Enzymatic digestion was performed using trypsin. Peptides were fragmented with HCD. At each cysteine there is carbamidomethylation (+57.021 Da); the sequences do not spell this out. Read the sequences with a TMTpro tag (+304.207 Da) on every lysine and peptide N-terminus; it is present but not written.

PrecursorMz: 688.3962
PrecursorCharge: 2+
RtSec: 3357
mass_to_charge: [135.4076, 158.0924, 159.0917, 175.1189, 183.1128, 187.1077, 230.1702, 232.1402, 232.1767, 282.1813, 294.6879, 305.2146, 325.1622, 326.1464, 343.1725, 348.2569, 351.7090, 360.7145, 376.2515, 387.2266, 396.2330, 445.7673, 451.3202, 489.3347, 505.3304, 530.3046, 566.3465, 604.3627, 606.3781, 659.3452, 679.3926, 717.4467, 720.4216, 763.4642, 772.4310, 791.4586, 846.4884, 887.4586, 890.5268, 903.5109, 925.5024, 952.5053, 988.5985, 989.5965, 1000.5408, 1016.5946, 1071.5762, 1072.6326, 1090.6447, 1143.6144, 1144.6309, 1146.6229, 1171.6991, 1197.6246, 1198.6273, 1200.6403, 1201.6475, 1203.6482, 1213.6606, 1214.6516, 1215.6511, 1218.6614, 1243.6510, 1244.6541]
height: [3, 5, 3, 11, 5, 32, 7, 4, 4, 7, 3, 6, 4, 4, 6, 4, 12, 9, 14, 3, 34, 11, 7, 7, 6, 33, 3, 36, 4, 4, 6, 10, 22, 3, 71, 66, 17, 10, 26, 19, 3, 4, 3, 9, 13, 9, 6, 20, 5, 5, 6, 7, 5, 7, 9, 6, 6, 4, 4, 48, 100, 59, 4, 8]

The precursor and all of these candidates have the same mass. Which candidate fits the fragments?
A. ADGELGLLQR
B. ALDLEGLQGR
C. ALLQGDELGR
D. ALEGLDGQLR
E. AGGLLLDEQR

Option B, ALDLEGLQGR.

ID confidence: near certain, 99%
Peak annotations: 158.0924 (y1-NH3) | 175.1189 (y1) | 232.1402 (y2) | 305.2146 (intact tag) | 343.1725 (y3-NH3) | 348.2569 (a1) | 376.2515 (b1) | 489.3347 (b2) | 530.3046 (y5) | 604.3627 (b3) | 659.3452 (y6) | 679.3926 (p-H2O 2+) | 717.4467 (b4) | 772.4310 (y7) | 846.4884 (b5) | 887.4586 (y8) | 903.5109 (b6) | 988.5985 (a7) | 1000.5408 (y9) | 1016.5946 (b7)